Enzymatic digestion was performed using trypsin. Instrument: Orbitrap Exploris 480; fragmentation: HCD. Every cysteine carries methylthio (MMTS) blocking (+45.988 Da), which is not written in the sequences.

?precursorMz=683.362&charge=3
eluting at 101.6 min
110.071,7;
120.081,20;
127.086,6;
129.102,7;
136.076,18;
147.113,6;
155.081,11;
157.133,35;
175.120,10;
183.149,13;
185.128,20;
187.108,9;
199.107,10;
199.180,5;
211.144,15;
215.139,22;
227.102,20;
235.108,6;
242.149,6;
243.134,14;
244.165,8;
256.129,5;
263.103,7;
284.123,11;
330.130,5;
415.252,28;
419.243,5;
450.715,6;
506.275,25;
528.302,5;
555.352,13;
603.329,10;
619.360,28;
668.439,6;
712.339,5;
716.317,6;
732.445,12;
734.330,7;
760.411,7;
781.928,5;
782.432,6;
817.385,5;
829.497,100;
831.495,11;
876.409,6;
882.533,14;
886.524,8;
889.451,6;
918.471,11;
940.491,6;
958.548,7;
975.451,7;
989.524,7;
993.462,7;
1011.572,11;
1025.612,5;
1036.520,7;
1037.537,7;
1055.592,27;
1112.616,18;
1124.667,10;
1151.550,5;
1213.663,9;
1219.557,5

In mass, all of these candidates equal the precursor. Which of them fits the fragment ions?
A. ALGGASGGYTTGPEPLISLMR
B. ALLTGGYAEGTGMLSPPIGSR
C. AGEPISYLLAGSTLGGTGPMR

Answer: A

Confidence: high, 90%
Fragment assignments: internal-GP-CO = 127.086, imm(Y) = 136.076, internal-GP = 155.081, a2+ = 157.133, y1+ = 175.120, internal-PL-CO = 183.149, b2+ = 185.128, internal-PE-CO = 199.107, internal-PL = 211.144, internal-PE = 227.102, b3+ = 242.149, internal-TGP = 256.129, internal-GPE = 284.123, y7++ = 415.252, y3+ = 419.243, y4+ = 506.275, y9++ = 528.302, y5+ = 619.360, y6+ = 732.445, b10-H2O+ = 817.385, y7+ = 829.497, y8+ = 958.548, b12-H2O+ = 975.451, b12+ = 993.462, y9+ = 1055.592, y10+ = 1112.616, y11+ = 1213.663, b14+ = 1219.557